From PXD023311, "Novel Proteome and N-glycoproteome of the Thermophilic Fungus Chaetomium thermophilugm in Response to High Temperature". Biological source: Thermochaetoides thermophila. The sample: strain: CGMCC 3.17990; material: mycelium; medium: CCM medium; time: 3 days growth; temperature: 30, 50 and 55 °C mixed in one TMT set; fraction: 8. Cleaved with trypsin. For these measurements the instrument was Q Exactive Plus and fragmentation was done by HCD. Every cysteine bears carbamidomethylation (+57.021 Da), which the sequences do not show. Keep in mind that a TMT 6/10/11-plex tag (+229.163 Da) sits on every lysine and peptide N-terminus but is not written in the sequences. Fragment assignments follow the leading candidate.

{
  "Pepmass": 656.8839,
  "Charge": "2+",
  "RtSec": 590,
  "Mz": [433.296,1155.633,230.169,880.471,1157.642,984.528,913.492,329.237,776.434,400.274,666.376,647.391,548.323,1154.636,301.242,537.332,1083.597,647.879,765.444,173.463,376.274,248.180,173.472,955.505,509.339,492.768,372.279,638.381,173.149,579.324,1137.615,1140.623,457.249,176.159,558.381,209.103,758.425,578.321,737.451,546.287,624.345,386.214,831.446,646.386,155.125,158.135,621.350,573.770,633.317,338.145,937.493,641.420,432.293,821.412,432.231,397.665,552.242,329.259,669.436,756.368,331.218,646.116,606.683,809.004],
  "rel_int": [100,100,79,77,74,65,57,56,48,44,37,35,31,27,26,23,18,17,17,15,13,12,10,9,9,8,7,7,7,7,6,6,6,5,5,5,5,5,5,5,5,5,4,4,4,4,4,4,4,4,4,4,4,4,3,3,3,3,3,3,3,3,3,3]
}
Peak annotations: {"209.103": "int. AH", "230.169": "whole tag", "301.242": "a(1)", "329.237": "b(1)", "338.145": "int. AHE", "372.279": "a(2)", "376.274": "y(1)", "400.274": "b(2)", "433.296": "y(2)", "457.249": "y(6)^2", "492.768": "y(7)^2", "509.339": "a(3)", "537.332": "b(3)", "548.323": "y(3)", "638.381": "a(4)", "647.391": "y(4)", "647.879": "precursor-H2O^2", "666.376": "b(4)", "737.451": "a(5)", "758.425": "y(5)-H2O", "765.444": "b(5)", "776.434": "y(5)", "880.471": "b(6)", "913.492": "y(6)", "937.493": "b(7)", "984.528": "y(7)"}
Assignment: VAHEVDGK
Reliability: 99%
Not ruled out: nothing close
Modifications: only the fixed ones | Calculated monoisotopic mass: 1311.7552 Da | Precursor mass error: -1.5 ppm | Matched intensity: 67% | Backbone bonds with an ion: 7 of 7 | Taxon: Chaetomium thermophilum